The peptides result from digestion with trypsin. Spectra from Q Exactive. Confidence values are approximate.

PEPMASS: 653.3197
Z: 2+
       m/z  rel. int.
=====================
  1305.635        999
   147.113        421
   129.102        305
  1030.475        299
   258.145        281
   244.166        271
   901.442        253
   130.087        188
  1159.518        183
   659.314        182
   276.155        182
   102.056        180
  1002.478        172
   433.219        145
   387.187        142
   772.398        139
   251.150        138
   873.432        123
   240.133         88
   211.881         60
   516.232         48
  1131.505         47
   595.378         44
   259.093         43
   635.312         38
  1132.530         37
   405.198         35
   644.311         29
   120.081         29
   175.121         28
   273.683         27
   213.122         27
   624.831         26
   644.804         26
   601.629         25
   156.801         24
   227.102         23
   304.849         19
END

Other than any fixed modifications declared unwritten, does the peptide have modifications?
No, there is none to report.

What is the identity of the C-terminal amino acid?
The residue is lysine (K).

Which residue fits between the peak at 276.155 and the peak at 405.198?
The residue mass of glutamate (E) is 129.043, which matches the gap of 129.043.

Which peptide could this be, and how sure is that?
RFEPELEEEK
Chance of being right: 0.99

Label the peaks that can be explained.
immonium E: 102.056
immonium F: 120.081
y1-H2O: 129.102
y1-NH3: 130.087
y1: 147.113
EP internal: 227.102
y2-H2O: 258.145
EE internal: 259.093
y2: 276.155
y3-H2O: 387.187
y3: 405.198
b3: 433.219
y4-H2O: 516.232
precursor-H2O^2+: 644.311
precursor-NH3^2+: 644.804
b5: 659.314
b6: 772.398
b7: 901.442
b8: 1030.475
b9: 1159.518
precursor: 1305.635

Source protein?
Glycerol kinase (glpK, P18157), residues 468 to 477.

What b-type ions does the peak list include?
b3, b5, b6, b7, b8 and b9.

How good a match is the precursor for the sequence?
The calculated m/z equals 653.3197; accordingly, the error equals 0.0 ppm.

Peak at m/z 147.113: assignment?
At m/z 147.113: y1, corresponding to the last residue (K), charge 1+.